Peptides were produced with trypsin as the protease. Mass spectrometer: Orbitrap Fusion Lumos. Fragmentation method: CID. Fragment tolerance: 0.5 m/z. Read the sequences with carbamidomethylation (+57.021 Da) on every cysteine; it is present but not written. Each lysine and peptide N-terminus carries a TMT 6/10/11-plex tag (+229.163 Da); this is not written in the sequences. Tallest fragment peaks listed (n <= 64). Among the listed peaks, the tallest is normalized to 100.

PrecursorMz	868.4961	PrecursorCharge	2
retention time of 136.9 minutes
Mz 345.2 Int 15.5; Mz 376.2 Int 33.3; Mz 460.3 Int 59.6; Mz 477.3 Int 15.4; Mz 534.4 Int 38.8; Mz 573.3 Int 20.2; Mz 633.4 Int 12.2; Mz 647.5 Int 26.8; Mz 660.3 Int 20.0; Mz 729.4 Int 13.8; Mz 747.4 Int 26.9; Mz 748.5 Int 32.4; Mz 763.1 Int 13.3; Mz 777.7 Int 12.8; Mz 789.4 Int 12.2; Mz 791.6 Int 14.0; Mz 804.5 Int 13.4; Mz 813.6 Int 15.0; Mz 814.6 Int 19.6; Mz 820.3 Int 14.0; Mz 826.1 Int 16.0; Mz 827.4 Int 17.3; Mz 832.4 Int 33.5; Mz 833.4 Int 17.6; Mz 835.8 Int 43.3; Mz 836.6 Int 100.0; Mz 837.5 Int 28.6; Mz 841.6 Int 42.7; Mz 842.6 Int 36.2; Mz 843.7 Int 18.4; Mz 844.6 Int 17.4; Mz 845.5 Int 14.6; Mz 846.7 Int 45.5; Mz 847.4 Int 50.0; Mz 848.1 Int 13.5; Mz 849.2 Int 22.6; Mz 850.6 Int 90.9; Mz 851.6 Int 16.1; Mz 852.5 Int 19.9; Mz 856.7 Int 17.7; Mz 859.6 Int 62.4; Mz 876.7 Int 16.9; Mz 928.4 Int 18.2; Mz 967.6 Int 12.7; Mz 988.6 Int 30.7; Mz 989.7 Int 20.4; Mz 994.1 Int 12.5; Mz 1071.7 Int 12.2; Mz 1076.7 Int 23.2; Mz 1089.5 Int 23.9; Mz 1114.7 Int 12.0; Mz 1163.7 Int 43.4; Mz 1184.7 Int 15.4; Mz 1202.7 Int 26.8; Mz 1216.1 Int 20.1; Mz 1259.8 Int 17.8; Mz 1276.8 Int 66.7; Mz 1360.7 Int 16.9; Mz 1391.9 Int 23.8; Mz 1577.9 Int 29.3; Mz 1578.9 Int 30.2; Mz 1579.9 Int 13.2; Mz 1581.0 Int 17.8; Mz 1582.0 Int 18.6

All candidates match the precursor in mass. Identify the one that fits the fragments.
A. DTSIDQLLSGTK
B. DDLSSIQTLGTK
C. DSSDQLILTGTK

B - DDLSSIQTLGTK.

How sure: very high, 99%
Marked peaks: b1 at 345.2; y1 at 376.2; b2 at 460.3; y2 at 477.3; y3 at 534.4; b3 at 573.3; y4 at 647.5; b4 at 660.3; b5-H2O at 729.4; b5 at 747.4; y5 at 748.5; prec-H2O++ at 859.6; y6 at 876.7; b7 at 988.6; y7 at 989.7; y8 at 1076.7; b8 at 1089.5; y9 at 1163.7; b9-H2O at 1184.7; b9 at 1202.7; b10 at 1259.8; y10 at 1276.8; b11 at 1360.7; y11 at 1391.9